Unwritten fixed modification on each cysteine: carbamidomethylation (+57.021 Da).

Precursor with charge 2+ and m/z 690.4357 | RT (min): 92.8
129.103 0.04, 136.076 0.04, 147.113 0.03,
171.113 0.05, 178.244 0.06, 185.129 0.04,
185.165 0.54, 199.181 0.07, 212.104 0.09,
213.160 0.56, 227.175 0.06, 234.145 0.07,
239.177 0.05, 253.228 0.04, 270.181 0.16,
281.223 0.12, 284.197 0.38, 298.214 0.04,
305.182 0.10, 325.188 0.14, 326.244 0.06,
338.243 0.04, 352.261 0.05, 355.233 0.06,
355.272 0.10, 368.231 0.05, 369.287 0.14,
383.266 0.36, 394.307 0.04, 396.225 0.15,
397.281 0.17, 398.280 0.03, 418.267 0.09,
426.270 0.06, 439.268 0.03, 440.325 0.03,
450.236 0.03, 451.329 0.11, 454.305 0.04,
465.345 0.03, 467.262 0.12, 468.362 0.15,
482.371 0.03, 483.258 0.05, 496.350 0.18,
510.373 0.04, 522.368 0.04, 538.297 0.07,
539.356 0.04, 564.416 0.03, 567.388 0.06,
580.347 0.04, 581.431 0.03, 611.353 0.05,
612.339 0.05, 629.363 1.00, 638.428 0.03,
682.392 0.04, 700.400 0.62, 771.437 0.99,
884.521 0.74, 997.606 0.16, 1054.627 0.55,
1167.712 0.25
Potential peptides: {"VLLGLLAAPNLASK": 0.99}
Modifications: none | Elemental formula: C64H114N16O17 | Mass error: +1.5 ppm | Observed mass: 1378.857 Da | Residues whose order the peaks leave open: V1-L2, P9-N10
Marked peaks:
129.103 0.04 y1-H2O, 136.076 0.04 none, 147.113 0.03 y1,
171.113 0.05 int LG, 178.244 0.06 none, 185.129 0.04 int LA,
185.165 0.54 a2, 199.181 0.07 int LL-CO, 212.104 0.09 int PN,
213.160 0.56 b2, 227.175 0.06 int LL, 234.145 0.07 y2,
239.177 0.05 none, 253.228 0.04 none, 270.181 0.16 none,
281.223 0.12 none, 284.197 0.38 int LLG, 298.214 0.04 int LLA,
305.182 0.10 y3, 325.188 0.14 int PNL, 326.244 0.06 b3,
338.243 0.04 none, 352.261 0.05 none, 355.233 0.06 int GLLA,
355.272 0.10 a4, 368.231 0.05 none, 369.287 0.14 none,
383.266 0.36 b4, 394.307 0.04 none, 396.225 0.15 int APNL,
397.281 0.17 int LLGL, 398.280 0.03 none, 418.267 0.09 y4,
426.270 0.06 none, 439.268 0.03 none, 440.325 0.03 none,
450.236 0.03 none, 451.329 0.11 none, 454.305 0.04 none,
465.345 0.03 none, 467.262 0.12 none, 468.362 0.15 none,
482.371 0.03 none, 483.258 0.05 int PNLAS, 496.350 0.18 b5,
510.373 0.04 none, 522.368 0.04 none, 538.297 0.07 none,
539.356 0.04 none, 564.416 0.03 none, 567.388 0.06 none,
580.347 0.04 none, 581.431 0.03 none, 611.353 0.05 y6-H2O,
612.339 0.05 y6-NH3, 629.363 1.00 y6, 638.428 0.03 none,
682.392 0.04 y7-H2O, 700.400 0.62 y7, 771.437 0.99 y8,
884.521 0.74 y9, 997.606 0.16 y10, 1054.627 0.55 y11,
1167.712 0.25 y12

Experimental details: The biological material was derived from Moorella thermoacetica ATCC 39073. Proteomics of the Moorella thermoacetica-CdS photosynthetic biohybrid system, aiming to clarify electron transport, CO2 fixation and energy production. The sample: strain: ATCC 39073. The protease used was trypsin. Fragmentation by HCD; spectra measured on Orbitrap Fusion Lumos.